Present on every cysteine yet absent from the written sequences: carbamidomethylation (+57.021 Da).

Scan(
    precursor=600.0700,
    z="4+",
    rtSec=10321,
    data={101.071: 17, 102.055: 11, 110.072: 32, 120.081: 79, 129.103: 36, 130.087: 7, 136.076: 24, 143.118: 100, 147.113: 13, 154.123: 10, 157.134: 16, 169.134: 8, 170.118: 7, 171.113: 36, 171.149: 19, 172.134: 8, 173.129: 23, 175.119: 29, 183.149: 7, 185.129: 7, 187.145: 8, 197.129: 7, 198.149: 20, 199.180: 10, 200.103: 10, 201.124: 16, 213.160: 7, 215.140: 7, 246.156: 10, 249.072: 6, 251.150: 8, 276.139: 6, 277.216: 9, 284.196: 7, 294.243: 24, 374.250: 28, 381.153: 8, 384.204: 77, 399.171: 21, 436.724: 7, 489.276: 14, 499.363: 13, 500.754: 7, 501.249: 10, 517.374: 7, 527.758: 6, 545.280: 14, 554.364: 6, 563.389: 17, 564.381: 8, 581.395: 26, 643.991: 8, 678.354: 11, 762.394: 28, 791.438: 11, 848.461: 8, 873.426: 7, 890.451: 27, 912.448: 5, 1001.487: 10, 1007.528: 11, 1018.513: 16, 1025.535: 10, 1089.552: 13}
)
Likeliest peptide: AVLALHQDLFSLAQQCIDKAR
Certainty: strong
Chemical formula: C105H173N31O31S
Precursor error: -5.2 ppm
Bonds covered: 12 of 20
Protein match: Serine/threonine-protein kinase mTOR (MTOR, P42345)
Residues: 1548-1568
Species: Homo sapiens
Order taken from the database: A1-V2, A4-L5, H6-D8, L9-L12, C16-I17
Peak identities:
143.118,a2+
120.081,imm(F)
171.113,b2+
110.072,imm(H)
175.119,y1+
762.394,y6+
374.250,y3+
890.451,y7+
173.129,int SL-CO
101.071,imm(Q)
1018.513,y8+
201.124,int SL
157.134,int LA-CO
489.276,y4+
545.280,y9++
1089.552,y9+
246.156,y2+
501.249,y8-NH3++
200.103,int AQ
1001.487,y8-NH3+
848.461,b8+
251.150,int LH
381.153,int HQD
643.991,y16+++
185.129,int LA
873.426,y7-NH3+
500.754,y8-H2O++
213.160,int VL
284.196,b3+
436.724,y7-H2O++

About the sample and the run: Taxonomy: Homo sapiens. Sample details: material: peripheral blood mononuclear cells; treatment: untreated control; extract: nuclear proteins; method: Q Exactive LC-MS/MS. Cleavage enzyme: trypsin. MS2 fragmentation method: HCD.